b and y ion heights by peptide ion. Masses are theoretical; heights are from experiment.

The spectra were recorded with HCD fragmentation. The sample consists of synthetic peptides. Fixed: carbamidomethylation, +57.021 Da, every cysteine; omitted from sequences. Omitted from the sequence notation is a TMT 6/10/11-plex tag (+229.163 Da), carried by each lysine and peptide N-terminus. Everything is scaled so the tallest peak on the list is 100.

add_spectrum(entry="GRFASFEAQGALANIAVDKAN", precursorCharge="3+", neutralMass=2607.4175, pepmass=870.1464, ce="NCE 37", mass_to_charge=np.array([222.150, 374.719, 443.293, 448.253, 512.774, 548.293, 561.356, 612.322, 640.833, 661.398, 676.351, 732.893, 748.430, 768.412, 775.451, 825.433, 846.488, 881.976, 895.499, 917.494, 959.572, 1024.541, 1073.615, 1095.578, 1144.652, 1223.637, 1257.736, 1280.658, 1351.696]), height=np.array([1, 1, 2, 2, 22, 11, 30, 33, 74, 1, 100, 39, 1, 24, 17, 29, 30, 5, 2, 2, 6, 6, 7, 3, 6, 2, 1, 1, 2]), label=["b2^2", "b5^2", "b2", "b6^2", "b7^2", "b8^2", "y3", "b9^2", "b10^2", "b4", "b11^2", "b12^2", "b5", "b13^2", "y5", "b14^2", "y6", "b15^2", "b6", "b16^2", "y7", "b7", "y8", "b8", "y9", "b9", "y10", "b10", "b11"])

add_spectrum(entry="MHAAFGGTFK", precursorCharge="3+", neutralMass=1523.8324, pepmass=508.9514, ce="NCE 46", mass_to_charge=np.array([249.638, 262.176, 285.157, 320.676, 361.211, 376.276, 498.270, 523.344, 569.307, 624.392, 640.344, 681.413, 738.435, 885.503]), height=np.array([98, 1, 33, 8, 75, 44, 100, 25, 27, 5, 11, 6, 12, 2]), label=["b2^2", "y2^2", "b3^2", "b4^2", "b1", "y1", "b2", "y2", "b3", "y3", "b4", "y4", "y5", "y6"])

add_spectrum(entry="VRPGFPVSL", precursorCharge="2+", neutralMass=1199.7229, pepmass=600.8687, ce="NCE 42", mass_to_charge=np.array([132.102, 219.134, 318.202, 320.211, 329.239, 393.745, 415.255, 442.271, 485.340, 491.805, 535.321, 639.414, 716.398, 786.482, 872.499, 883.535, 982.604]), height=np.array([21, 33, 1, 15, 11, 25, 11, 100, 10, 19, 8, 6, 3, 17, 3, 2, 2]), label=["y1", "y2", "y3", "b4^2", "b1", "b5^2", "y4", "b6^2", "b2", "b7^2", "b8^2", "b4", "y7", "b5", "y8", "b6", "b7"])

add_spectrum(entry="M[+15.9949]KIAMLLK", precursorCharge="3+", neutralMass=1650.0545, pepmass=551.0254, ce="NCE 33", mass_to_charge=np.array([367.735, 376.276, 377.206, 424.277, 459.796, 489.360, 525.316, 581.858, 602.444, 637.935, 733.484, 804.521, 917.606]), height=np.array([34, 92, 11, 59, 93, 100, 92, 83, 68, 71, 70, 52, 18]), label=["b2^2", "y1", "b1", "b3^2", "b4^2", "y2", "b5^2", "b6^2", "y3", "y7^2", "y4", "y5", "y6"])

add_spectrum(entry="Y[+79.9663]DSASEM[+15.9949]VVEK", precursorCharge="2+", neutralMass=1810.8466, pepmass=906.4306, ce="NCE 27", mass_to_charge=np.array([376.276, 473.200, 505.318, 588.227, 604.387, 675.259, 703.455, 746.296, 833.328, 850.491, 962.371, 979.533, 1066.565, 1109.406, 1137.602, 1208.474, 1224.634, 1307.543, 1339.661, 1436.585]), height=np.array([73, 16, 47, 100, 35, 12, 13, 17, 9, 21, 21, 7, 9, 6, 6, 13, 42, 18, 7, 16]), label=["y1", "b1", "y2", "b2", "y3", "b3", "y4", "b4", "b5", "y5", "b6", "y6", "y7", "b7", "y8", "b8", "y9", "b9", "y10", "b10"])